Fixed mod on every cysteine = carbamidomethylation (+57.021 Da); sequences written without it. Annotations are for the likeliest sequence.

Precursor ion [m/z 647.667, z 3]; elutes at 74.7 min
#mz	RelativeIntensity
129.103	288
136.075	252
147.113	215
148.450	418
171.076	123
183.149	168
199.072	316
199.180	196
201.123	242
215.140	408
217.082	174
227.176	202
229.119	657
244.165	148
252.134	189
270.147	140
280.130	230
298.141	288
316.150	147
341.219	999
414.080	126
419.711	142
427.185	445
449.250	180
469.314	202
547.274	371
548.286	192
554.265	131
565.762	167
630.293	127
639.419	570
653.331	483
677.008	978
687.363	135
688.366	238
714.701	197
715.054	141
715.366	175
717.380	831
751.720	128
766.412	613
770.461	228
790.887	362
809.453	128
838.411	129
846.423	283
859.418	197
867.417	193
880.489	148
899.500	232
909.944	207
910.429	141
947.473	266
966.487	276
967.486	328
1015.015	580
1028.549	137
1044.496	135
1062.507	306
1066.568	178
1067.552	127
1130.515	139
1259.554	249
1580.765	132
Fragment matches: y1 +K at 147.113 | y5 at 547.274 | y7 +GL at 717.380 | y8 +E at 846.423 | y9 +T at 947.473 | y10 +D at 1062.507 | b5 at 554.265 | b6 +V at 653.331 | b7 +L at 766.412 | b10++ +LDT at 548.286 | y1-H2O at 129.103 | y10-H2O at 1044.496
Assignment: SDHTLVLLDTEGLGDVEK [near certain]
Theoretical neutral mass: 1939.9739 Da
Bond coverage: 9 of 17
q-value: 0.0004
Observed mass: 1939.979 Da
Stretches of unproven order: S1-L5, G12-L13, G14-E17

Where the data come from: Proteins were cut into peptides with trypsin. Tandem mass spectra were obtained on Orbitrap Fusion Lumos by means of HCD fragmentation.